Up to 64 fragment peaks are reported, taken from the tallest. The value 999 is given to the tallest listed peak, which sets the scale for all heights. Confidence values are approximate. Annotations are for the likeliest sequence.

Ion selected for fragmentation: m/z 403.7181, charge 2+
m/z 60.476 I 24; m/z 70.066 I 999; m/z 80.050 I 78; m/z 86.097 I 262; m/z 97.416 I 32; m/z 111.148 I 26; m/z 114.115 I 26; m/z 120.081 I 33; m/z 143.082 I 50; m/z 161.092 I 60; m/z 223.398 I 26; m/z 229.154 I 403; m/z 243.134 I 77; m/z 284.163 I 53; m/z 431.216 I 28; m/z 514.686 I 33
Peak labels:
y2 +PL: 229.154
b4: 431.216
b3-18: 284.163
a2: 161.092
int. LE: 243.134
imm P: 70.066
imm L/I: 86.097
imm F: 120.081
Best candidate: STLEFPL
Confidence: 90%
PTMs: none
Elemental formula: C38H59N7O12
Theoretical neutral mass: 805.4222 Da
Precursor error: -0.6 ppm
Share of listed intensity explained: 87%
Cleavages seen: 2 of 6
Protein match: Uncharacterized protein (NVIE_002310, A0A060HMM3)
Taxon: Nitrososphaera viennensis
Neutral mass: 805.422 Da
Stretches of unproven order: S1-E4, P6-L7

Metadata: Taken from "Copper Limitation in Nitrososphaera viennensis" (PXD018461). The sample was prepared from Nitrososphaera viennensis EN76. Sample conditions: strain: EN76; material: cells; treatment: copper limitation (TETA chelator); time: 13 days; extract: TRIzol protein extract. Protein cleavage by trypsin. Analysis was carried out on Q Exactive Plus. These are deconvoluted peaks, so an ion of higher charge, the precursor included, can appear at its 1+ m/z.